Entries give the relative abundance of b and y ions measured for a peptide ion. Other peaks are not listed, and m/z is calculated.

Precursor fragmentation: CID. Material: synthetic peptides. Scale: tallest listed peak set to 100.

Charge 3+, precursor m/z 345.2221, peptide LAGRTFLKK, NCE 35
138.108 1 y2^2
147.113 6 y1
185.128 16 b2
194.650 1 y3^2
242.150 1 b3
250.153 1 b5^2
268.184 1 y4^2
275.208 1 y2
318.708 1 y5^2
323.687 7 b6^2
380.229 1 b7^2
388.292 4 y3
396.758 2 y6^2
398.251 2 b4
425.269 92 y7^2
444.277 5 b8^2
460.787 100 y8^2
499.299 1 b5
535.360 1 y4
636.408 1 y5
646.367 1 b6
759.451 1 b7
792.509 1 y6

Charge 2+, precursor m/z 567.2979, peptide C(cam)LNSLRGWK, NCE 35
274.122 21 b2
330.203 1 y5^2
333.192 3 y2
373.719 3 y6^2
388.165 14 b3
390.214 12 y3
401.205 2 b7^2
430.741 14 y7^2
475.197 6 b4
487.283 13 y8^2
494.245 15 b8^2
546.315 24 y4
588.281 1 b5
659.399 17 y5
744.382 25 b6
746.431 38 y6
801.404 12 b7
860.474 100 y7
973.558 3 y8
987.483 48 b8

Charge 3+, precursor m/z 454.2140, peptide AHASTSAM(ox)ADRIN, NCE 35
133.061 4 y1
184.090 1 b4^2
209.103 2 b2
246.145 3 y2
259.140 1 y4^2
278.130 1 b6^2
280.140 1 b3
294.659 6 y5^2
313.648 12 b7^2
367.172 2 b4
368.176 82 y6^2
387.166 100 b8^2
402.246 4 y3
403.695 19 y7^2
422.685 46 b9^2
447.211 1 y8^2
468.220 3 b5
480.198 5 b10^2
497.735 1 y9^2
517.273 26 y4
541.251 1 y10^2
555.252 10 b6
558.249 28 b11^2
576.769 2 y11^2
588.310 64 y5
614.791 78 b12^2
626.289 59 b7
645.299 1 y12^2
735.345 11 y6
773.325 5 b8
806.383 1 y7
844.362 1 b9
893.415 1 y8
959.389 1 b10

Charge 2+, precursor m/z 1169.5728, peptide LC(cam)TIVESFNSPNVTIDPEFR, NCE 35
375.170 1 b3
451.230 1 y3
488.254 1 b4
548.283 100 y4
587.322 3 b5
594.306 1 y10^2
663.310 52 y5
694.844 1 y12^2
716.365 4 b6
768.378 1 y13^2
776.394 11 y6
803.397 6 b7
811.894 1 y14^2
877.441 81 y7
925.950 1 y16^2
950.465 5 b8
976.510 6 y8
982.492 1 y17^2
1033.016 1 y18^2
1064.508 11 b9
1090.553 4 y9
1113.031 1 y19^2
1151.540 29 b10
1187.605 68 y10
1248.593 1 b11
1274.638 40 y11
1362.636 2 b12
1388.680 29 y12
1461.704 33 b13
1535.749 13 y13
1562.752 5 b14
1622.781 22 y14
1675.836 17 b15
1751.823 12 y15
1790.863 19 b16
1850.892 6 y16
1887.916 1 b17
1963.976 1 y17

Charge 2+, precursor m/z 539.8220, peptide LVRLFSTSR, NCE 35
175.119 21 y1
213.160 12 b2
262.151 7 y2
299.153 1 y5^2
315.210 2 b5^2
363.199 8 y3
369.261 36 b3
409.250 3 b7^2
433.746 26 y7^2
450.231 29 y4
482.345 13 b4
483.280 12 y8^2
597.299 60 y5
629.413 32 b5
710.383 100 y6
716.445 19 b6
817.493 24 b7
866.484 1 y7
904.525 44 b8
965.553 1 y8

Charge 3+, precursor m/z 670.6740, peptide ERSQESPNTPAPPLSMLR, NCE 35
210.125 1 y3^2
251.124 1 b4^2
286.151 2 b2
288.203 2 y2
310.183 1 y5^2
358.710 3 y6^2
359.162 3 b6^2
373.183 3 b3
407.236 100 y7^2
407.688 100 b7^2
419.243 2 y3
491.281 83 y9^2
501.242 6 b4
506.276 38 y4
515.233 44 b9^2
541.805 13 y10^2
563.760 8 b10^2
599.278 54 b11^2
619.360 4 y5
630.284 10 b5
647.353 27 y12^2
647.805 27 b12^2
690.869 6 y13^2
696.331 1 b13^2
716.412 12 y6
717.316 31 b6
752.873 2 b14^2
755.390 3 y14^2
796.389 3 b15^2
813.465 69 y7
814.369 33 b7
819.419 3 y15^2
861.909 4 b16^2
884.502 18 y8
918.451 4 b17^2
928.412 15 b8
940.986 5 y17^2
981.555 55 y9
1029.460 37 b9
1082.603 2 y10
1126.512 1 b10
1196.646 1 y11
1197.549 9 b11
1294.602 1 b12

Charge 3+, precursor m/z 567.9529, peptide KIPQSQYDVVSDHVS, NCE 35
170.123 1 b3^2
205.118 1 y2
229.106 1 y4^2
234.152 1 b4^2
242.186 17 b2
322.156 14 y6^2
339.239 3 b3
341.698 7 b6^2
342.177 7 y3
371.690 7 y7^2
423.229 10 b7^2
429.204 4 y8^2
457.204 33 y4
467.298 6 b4
480.743 12 b8^2
510.735 31 y9^2
530.277 100 b9^2
544.236 91 y5
554.330 8 b5
574.765 1 y10^2
579.811 57 b10^2
618.281 5 y11^2
623.327 31 b11^2
643.305 73 y6
680.841 5 b12^2
682.310 8 y12^2
682.388 8 b6
742.373 15 y7
749.370 11 b13^2
787.378 10 y14^2
798.904 84 b14^2
845.452 6 b7
857.400 9 y8
960.479 9 b8
1020.463 7 y9
1059.547 12 b9
1148.522 1 y10
1235.554 1 y11

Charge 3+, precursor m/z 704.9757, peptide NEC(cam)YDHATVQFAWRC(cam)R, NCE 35
244.093 7 b2
246.129 1 y3^2
335.150 1 y2
339.169 1 y4^2
404.123 5 b3
410.140 1 b6^2
448.221 1 y6^2
491.251 1 y3
496.182 1 b8^2
512.251 5 y7^2
561.785 5 y8^2
567.187 3 b4
609.746 2 b10^2
612.309 12 y9^2
647.827 10 y10^2
677.330 11 y4
682.214 7 b5
683.280 8 b11^2
716.357 41 y11^2
748.367 2 y5
773.870 29 y12^2
811.838 1 b13^2
819.273 4 b6
855.402 65 y13^2
889.889 2 b14^2
890.310 2 b7
935.417 100 y14^2
969.904 1 b15^2
991.357 1 b8
999.939 1 y15^2
1023.494 2 y7
1090.426 1 b9
1122.562 1 y8
1218.484 1 b10
1223.610 1 y9
1294.647 1 y10